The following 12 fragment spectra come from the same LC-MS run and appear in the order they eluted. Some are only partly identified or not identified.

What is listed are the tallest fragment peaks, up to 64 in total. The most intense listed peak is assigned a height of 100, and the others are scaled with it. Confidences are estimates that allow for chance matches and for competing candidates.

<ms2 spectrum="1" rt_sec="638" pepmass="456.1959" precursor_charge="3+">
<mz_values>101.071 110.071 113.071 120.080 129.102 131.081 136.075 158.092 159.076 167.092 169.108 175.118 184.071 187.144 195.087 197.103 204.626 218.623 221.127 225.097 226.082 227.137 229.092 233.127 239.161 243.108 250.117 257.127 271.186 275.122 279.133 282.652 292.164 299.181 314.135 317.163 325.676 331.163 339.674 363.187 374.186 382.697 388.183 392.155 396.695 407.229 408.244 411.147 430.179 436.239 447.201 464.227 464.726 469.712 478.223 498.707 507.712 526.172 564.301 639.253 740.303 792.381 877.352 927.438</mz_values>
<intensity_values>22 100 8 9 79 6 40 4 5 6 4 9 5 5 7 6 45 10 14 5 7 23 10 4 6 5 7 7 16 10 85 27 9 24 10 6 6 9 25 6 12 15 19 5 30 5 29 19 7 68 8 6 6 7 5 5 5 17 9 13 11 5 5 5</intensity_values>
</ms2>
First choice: GTGHHHTLDSC[+45.9877]R 0.90
Measured neutral mass: 1365.566 Da
Annotation:
ion	m/z
y1 +R	175.12
y3 +SC[+45.9877]	411.15
y4 +D	526.17
y5 +L	639.25
y6 +T	740.30
y7 +H	877.35
y8^2 +H	507.71
b2 +GT	159.08
b6^2	314.14
y1-17	158.09
y7-18^2	430.18
y8-18^2	498.71
b9-18^2	469.71
a2	131.08
H immonium	110.07

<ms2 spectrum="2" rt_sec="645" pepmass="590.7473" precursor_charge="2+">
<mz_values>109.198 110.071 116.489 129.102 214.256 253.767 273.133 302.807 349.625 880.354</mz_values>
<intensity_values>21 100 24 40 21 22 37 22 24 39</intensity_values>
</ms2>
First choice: HYC[+45.9877]DSEKPR 0.60
Measured neutral mass: 1179.480 Da
Annotation:
ion	m/z
y7	880.35
a2	273.13
H immonium	110.07

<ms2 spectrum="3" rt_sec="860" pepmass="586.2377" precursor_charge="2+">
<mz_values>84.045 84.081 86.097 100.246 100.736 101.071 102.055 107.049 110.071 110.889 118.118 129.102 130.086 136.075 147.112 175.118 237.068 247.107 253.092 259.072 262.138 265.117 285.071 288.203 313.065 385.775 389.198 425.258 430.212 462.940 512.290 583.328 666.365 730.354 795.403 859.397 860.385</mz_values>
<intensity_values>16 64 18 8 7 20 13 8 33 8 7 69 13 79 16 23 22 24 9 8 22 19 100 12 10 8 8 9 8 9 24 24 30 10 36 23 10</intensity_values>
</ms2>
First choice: C[+45.9877]YEM[+15.9949]ASHLR 0.90
Protein's organism: Canis lupus; Measured neutral mass: 1170.461 Da
Annotation:
ion	m/z
y1 +R	175.12
y2 +L	288.20
y3 +H	425.26
y4 +S	512.29
y5 +A	583.33
y6 +M[+15.9949]	730.35
y7 +E	859.40
y7^2	430.21
b2 +C[+45.9877]Y	313.07
y6-64	666.37
y7-64	795.40
a2	285.07
E-18 immonium	84.05
L/I immonium	86.10
E immonium	102.06
H immonium	110.07
Y immonium	136.08

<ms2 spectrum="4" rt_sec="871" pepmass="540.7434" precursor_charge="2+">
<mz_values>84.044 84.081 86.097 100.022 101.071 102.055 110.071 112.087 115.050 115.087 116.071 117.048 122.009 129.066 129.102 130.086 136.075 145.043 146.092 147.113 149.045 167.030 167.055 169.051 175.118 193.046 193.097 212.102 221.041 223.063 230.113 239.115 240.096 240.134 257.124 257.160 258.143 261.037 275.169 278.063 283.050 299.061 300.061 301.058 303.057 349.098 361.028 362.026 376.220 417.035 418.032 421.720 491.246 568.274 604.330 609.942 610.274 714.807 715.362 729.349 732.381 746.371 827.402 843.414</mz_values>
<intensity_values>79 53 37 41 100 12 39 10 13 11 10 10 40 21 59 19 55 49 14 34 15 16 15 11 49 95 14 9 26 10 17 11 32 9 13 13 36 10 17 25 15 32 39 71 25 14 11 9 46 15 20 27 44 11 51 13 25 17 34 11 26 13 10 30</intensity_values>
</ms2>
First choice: AC[+45.9877]QQLDTQK 0.90
Measured neutral mass: 1079.472 Da
Annotation:
ion	m/z
y1 +K	147.11
y2 +Q	275.17
y3 +T	376.22
y4 +D	491.25
y5 +L	604.33
y6 +Q	732.38
b2 +AC[+45.9877]	221.04
b3 +Q	349.10
y1-18	129.10
y1-17	130.09
y2-18	257.16
y2-17	258.14
y6-17	715.36
y7-17	843.41
y7-18^2	421.72
a2	193.05
Q-17 immonium	84.04
K-17 immonium	84.08
L/I immonium	86.10
Q immonium	101.07

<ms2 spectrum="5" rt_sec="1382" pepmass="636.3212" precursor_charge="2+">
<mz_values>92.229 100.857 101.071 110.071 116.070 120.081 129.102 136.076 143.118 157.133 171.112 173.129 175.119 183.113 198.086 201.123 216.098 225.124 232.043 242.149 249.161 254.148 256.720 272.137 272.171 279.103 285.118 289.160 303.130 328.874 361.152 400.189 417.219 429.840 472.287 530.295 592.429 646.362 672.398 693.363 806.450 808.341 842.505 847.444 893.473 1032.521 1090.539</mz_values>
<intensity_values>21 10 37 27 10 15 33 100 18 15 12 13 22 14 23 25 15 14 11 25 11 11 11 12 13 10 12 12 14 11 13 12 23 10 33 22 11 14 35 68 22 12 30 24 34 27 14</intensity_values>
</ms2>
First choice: YSQSIYIQNR 0.99
Modified residues: none; Bonds covered: 7 of 9; Measured neutral mass: 1270.628 Da
Annotation:
ion	m/z
y1 +R	175.12
y2 +N	289.16
y3 +Q	417.22
y4 +I	530.30
y5 +Y	693.36
y6 +I	806.45
y7 +S	893.47
y2-17	272.14
y3-17	400.19
y9-18	1090.54
b3-18	361.15
int(SQS-18)	285.12
int(SQS)	303.13
Q immonium	101.07
Y immonium	136.08

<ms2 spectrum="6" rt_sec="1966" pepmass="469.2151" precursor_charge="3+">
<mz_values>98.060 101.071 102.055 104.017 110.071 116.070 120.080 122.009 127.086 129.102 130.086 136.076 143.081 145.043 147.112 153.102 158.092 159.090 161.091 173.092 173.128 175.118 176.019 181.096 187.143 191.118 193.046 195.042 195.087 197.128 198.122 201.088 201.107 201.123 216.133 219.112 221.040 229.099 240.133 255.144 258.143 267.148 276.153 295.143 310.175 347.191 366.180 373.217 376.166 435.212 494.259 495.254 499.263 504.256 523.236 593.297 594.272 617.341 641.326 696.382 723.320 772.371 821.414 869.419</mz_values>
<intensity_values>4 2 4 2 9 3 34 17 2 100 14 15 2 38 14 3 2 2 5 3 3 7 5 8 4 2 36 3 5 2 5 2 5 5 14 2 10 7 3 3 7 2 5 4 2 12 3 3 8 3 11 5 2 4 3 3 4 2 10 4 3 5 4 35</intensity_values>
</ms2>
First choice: C[+45.9877]ATSKPMFFAEK 0.90
Measured neutral mass: 1404.623 Da
Annotation:
ion	m/z
y1 +K	147.11
y2 +E	276.15
y3 +A	347.19
y4 +F	494.26
y5 +F	641.33
y6 +M	772.37
y7 +P	869.42
y7^2	435.21
y8^2 +K	499.26
y10^2 +TS	593.30
b2 +C[+45.9877]A	221.04
y1-18	129.10
y1-17	130.09
y2-18	258.14
a1	122.01
a2	193.05
int(FFA)	366.18
int(PMF)	376.17
int(PMFF)	523.24
int(PMFFA)	594.27
E immonium	102.06
F immonium	120.08

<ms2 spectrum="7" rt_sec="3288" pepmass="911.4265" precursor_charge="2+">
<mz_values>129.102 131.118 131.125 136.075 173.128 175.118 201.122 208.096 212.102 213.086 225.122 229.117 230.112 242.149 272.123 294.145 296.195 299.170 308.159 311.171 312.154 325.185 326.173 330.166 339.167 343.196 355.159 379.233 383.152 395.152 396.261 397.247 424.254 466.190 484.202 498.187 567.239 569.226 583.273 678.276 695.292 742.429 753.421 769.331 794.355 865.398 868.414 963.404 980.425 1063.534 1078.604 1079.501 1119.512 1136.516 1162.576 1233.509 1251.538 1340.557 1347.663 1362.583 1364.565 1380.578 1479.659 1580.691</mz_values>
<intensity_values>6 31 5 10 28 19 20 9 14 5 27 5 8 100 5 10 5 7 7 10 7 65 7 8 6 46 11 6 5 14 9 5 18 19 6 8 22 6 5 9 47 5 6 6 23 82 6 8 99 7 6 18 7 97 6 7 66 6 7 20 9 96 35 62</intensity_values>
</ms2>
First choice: LQTVEDGVDAVQTAC[+45.9877]AR 0.90
Measured neutral mass: 1820.838 Da
Annotation:
ion	m/z
y1 +R	175.12
y3 +C[+45.9877]A	395.15
y4 +A	466.19
y5 +T	567.24
y6 +Q	695.29
y7 +V	794.36
y8 +A	865.40
y9 +D	980.43
y10 +V	1079.50
y11 +G	1136.52
y12 +D	1251.54
y13 +E	1380.58
y14 +V	1479.66
y15 +T	1580.69
b2 +LQ	242.15
b3 +T	343.20
y6-17	678.28
y9-17	963.40
y13-18	1362.58
b2-17	225.12
b3-18	325.19
b3-17	326.17
b4-18	424.25
int(TV-28)	173.13
int(TV)	201.12
int(QT-18)	212.10
int(VE)	229.12
int(QT)	230.11
int(DGV)	272.12
int(AVQ)	299.17
int(TVE-18)	312.15
int(TVE)	330.17

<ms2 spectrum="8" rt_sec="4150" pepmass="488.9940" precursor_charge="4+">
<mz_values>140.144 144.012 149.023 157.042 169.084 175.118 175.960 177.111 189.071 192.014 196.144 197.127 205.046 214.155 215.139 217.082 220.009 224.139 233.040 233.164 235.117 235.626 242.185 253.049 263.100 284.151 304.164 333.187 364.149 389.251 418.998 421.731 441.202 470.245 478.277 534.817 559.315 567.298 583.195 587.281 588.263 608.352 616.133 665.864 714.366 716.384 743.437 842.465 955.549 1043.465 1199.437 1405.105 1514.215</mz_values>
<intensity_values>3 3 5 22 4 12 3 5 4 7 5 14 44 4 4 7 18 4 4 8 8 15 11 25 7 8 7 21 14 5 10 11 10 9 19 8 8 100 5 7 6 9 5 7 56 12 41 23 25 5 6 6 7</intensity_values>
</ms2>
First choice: C[+45.9877]MQLTDFILKFPHSAR 0.90
Measured neutral mass: 1951.947 Da
Annotation:
ion	m/z
y1 +R	175.12
y3 +SA	333.19
y4 +H	470.25
y4^2	235.63
y5 +P	567.30
y5^2	284.15
y6 +F	714.37
y7 +K	842.47
y7^2	421.73
y8 +L	955.55
y8^2	478.28
y9^2 +I	534.82
y10^2 +F	608.35
y11^2 +D	665.86
y12^2 +T	716.38
a2	253.05
int(LT-18)	197.13
int(LT)	215.14
int(TD)	217.08
int(PH)	235.12
int(LK)	242.19
int(DF)	263.10
int(TDF)	364.15
int(LKF)	389.25

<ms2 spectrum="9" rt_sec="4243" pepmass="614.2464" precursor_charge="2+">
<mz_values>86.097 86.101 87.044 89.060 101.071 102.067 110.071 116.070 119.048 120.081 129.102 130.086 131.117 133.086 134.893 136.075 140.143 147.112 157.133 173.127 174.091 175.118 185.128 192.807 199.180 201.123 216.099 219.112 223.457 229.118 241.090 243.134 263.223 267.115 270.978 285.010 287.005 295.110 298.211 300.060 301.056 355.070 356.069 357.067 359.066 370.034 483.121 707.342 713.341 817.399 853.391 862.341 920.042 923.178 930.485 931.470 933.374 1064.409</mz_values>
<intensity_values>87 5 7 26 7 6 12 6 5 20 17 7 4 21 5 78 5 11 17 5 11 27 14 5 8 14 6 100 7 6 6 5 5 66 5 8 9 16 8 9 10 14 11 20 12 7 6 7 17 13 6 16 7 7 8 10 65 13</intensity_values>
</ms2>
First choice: YMAC[+45.9877]C[+45.9877]LLYR 0.90
Measured neutral mass: 1226.478 Da
Annotation:
ion	m/z
y1 +R	175.12
y5	713.34
y6 +C[+45.9877]	862.34
y7 +A	933.37
y8 +M	1064.41
b2 +YM	295.11
a2	267.12
int(AC[+45.9877]C[+45.9877])	370.03
int(AC[+45.9877]C[+45.9877]L)	483.12
L/I immonium	86.10
Y immonium	136.08

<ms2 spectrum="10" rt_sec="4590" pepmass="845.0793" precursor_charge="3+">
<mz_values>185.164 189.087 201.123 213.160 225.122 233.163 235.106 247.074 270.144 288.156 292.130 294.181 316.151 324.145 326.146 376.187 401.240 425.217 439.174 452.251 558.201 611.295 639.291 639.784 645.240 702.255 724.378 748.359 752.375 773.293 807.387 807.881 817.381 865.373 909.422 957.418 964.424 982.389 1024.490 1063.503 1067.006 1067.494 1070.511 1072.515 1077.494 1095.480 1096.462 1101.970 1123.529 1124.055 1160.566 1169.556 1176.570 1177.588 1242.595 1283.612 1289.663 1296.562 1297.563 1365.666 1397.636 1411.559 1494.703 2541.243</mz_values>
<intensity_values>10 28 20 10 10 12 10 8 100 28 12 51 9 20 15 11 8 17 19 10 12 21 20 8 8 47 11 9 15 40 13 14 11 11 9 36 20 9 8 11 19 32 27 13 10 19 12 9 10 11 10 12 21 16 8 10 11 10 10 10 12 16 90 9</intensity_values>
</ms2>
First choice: STVLSLDWHPNNVLLAAGSC[+45.9877]DFK 0.90
Measured neutral mass: 2532.216 Da
Annotation:
ion	m/z
y2 +FK	294.18
y4 +C[+45.9877]D	558.20
y5 +S	645.24
y6 +G	702.26
y7 +A	773.29
y9 +LA	957.42
y10 +L	1070.51
y11 +V	1169.56
y12 +N	1283.61
y13 +N	1397.64
y14 +P	1494.70
y16^2 +WH	909.42
y19^2 +SLD	1067.01
y20^2 +L	1123.53
b2 +ST	189.09
b3 +V	288.16
b4 +L	401.24
y15-18^2	807.39
y15-17^2	807.88
b3-18	270.14
int(VL-28)	185.16
int(TV)	201.12
int(VL)	213.16
int(SLD)	316.15
int(WH)	324.15
int(PNN)	326.15
int(PNNV)	425.22
int(DWH)	439.17

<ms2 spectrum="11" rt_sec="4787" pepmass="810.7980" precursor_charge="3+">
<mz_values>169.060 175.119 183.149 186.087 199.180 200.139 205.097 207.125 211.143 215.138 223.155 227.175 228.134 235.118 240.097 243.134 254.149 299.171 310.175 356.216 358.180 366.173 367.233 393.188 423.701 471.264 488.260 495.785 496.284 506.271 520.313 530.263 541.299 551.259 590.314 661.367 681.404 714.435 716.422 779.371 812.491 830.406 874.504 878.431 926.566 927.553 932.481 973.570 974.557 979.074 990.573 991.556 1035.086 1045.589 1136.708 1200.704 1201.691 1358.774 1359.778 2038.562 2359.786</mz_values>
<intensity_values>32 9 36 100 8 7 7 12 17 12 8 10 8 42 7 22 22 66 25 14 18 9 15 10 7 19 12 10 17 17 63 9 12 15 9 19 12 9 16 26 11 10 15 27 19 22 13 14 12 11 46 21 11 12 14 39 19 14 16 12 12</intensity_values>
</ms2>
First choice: ANLLEIAPHLSAPLPIM(+15.99)LPIYK 0.90
Modified residues: oxidation on M17; Bonds covered: 8 of 21; Protein's organism: Canis lupus; Measured neutral mass: 2429.372 Da
Annotation:
ion	m/z
y2 +YK	310.18
y4 +PI	520.31
y8	990.57
y8^2	495.79
y10 +PL	1200.70
y12 +SA	1358.77
b2 +AN	186.09
b3 +L	299.17
b5 +LE	541.30
y8-64	926.57
y10-64	1136.71
b2-17	169.06
b9-18^2	471.26
int(LLE)	356.22
int(PIM(+15.99))	358.18
int(PHLSA)	506.27
y12 isotope	1359.78

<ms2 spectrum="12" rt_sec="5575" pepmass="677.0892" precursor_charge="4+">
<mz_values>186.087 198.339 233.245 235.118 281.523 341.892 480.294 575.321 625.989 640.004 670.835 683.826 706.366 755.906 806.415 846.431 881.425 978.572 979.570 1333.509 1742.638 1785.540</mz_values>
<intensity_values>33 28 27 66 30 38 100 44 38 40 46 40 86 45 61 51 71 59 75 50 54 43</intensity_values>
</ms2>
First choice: VSQFLVDGVC[+45.9877]TVANC[+45.9877]VGKELAPHVK 0.90
Protein's organism: Canis lupus; Measured neutral mass: 2704.328 Da
Annotation:
ion	m/z
y4	480.29
y9	978.57
y12^2 +NC[+45.9877]V	670.84
y13^2 +A	706.37
y14^2 +V	755.91
y15^2 +T	806.42
b5	575.32
b8 +VDG	846.43
int(AN)	186.09
int(PH)	235.12

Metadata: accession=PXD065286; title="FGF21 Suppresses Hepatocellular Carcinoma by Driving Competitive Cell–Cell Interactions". The sample under study is from Canis lupus familiaris. Recorded for this sample: strain: MDCK; material: cells; genotype: FLAG-tagged ASK1 stable expression with tetracycline-inducible Scrib shRNA; extract: biotin switch, anti-FLAG immunoprecipitation of ASK1, trypsin digest. The digesting enzyme was trypsin. Spectra were acquired on Q Exactive.